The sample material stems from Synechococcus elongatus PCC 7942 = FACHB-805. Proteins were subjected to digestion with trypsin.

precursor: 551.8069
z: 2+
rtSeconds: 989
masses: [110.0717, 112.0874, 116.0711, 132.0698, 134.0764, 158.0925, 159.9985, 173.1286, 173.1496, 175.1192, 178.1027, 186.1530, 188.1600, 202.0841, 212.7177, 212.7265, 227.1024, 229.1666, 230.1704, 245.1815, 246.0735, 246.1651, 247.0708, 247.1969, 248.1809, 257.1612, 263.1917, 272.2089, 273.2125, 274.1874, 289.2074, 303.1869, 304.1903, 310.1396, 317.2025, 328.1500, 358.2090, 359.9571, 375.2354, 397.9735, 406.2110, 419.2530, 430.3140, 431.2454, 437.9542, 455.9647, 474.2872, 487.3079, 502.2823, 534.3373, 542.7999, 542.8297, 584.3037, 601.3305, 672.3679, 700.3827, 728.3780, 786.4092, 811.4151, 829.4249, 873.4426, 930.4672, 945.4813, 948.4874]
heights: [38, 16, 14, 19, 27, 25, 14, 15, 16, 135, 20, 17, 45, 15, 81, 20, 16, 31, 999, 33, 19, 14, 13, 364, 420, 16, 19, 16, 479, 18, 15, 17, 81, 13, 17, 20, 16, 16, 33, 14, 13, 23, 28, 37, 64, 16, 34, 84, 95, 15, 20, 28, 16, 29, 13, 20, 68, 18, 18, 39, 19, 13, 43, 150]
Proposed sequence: [TMT6plex]-SNAPETVR (prob. 0.99)
PTMs: a TMT 6/10/11-plex tag on the N-terminus
Formula: C43[13C]4H80N13[15N]O16
Mass error: +1.0 ppm
Explained intensity: 41%
Bonds covered: 6 of 7
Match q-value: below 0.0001
From protein: Uncharacterized protein (Synpcc7942_0293, Q31RJ4)
Species: Synechococcus elongatus
Fragment ions:
* 112.0874 = R-NH3 immonium
* 158.0925 = y1-NH3
* 175.1192 = y1
* 230.1704 = intact tag
* 257.1612 = y2-NH3
* 274.1874 = y2
* 289.2074 = a1
* 317.2025 = b1
* 358.2090 = y3-NH3
* 375.2354 = y3
* 431.2454 = b2
* 474.2872 = a3
* 502.2823 = b3
* 542.7999 = precursor-H2O++
* 584.3037 = y5-NH3
* 601.3305 = y5
* 672.3679 = y6
* 700.3827 = a5
* 728.3780 = b5
* 786.4092 = y7
* 811.4151 = b6-H2O
* 829.4249 = b6